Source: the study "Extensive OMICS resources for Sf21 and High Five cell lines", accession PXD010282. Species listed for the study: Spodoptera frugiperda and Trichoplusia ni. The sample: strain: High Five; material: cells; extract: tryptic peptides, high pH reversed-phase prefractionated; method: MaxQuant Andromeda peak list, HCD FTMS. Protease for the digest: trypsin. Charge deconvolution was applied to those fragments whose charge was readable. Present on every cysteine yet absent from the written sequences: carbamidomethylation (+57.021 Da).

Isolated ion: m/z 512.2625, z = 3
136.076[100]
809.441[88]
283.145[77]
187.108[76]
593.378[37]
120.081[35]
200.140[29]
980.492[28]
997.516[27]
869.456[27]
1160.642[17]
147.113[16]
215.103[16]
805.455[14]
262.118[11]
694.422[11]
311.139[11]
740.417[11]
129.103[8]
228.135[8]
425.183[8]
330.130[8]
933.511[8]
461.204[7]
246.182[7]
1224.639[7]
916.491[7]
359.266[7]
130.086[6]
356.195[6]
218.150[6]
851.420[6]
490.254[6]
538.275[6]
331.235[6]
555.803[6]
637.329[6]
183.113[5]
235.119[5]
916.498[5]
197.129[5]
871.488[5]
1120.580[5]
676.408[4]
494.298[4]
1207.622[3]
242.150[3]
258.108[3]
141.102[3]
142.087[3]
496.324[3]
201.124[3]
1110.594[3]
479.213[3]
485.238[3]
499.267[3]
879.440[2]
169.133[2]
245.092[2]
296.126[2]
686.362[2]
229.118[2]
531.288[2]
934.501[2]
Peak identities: 147.11 -> y1, 246.18 -> y2, 359.27 -> y3, 496.32 -> y4, 593.38 -> y5, 740.42 -> y6, 869.46 -> y7, 997.52 -> y8, 499.27 -> y8++, 1110.59 -> y9, 555.80 -> y9++, 1224.64 -> y10, 686.36 -> y11++, 311.14 -> b2, 425.18 -> b3, 538.28 -> b4, 129.10 -> y1-H2O, 130.09 -> y1-NH3, 805.46 -> y7-CH4SO, 933.51 -> y8-CH4SO, 980.49 -> y8-NH3, 490.25 -> y8-H2O++, 1160.64 -> y10-CH4SO, 1207.62 -> y10-NH3, 283.15 -> a2, 200.14 -> internal NL-CO, 228.14 -> internal NL, 235.12 -> internal PH, 242.15 -> internal LQ, 258.11 -> internal QE, 262.12 -> internal FN, 356.20 -> internal NLQ, 485.24 -> internal NLQE, 120.08 -> imm F, 136.08 -> imm Y
Matches:
#1 YFNLQEM[Oxidation]PHIVK, confident, 99%
Molecular formula: C71H107N17O19S
Calculated mass: 1533.7650 Da
Error: +0.4 ppm
Cleavages seen: 11 of 11
Order taken from the database: none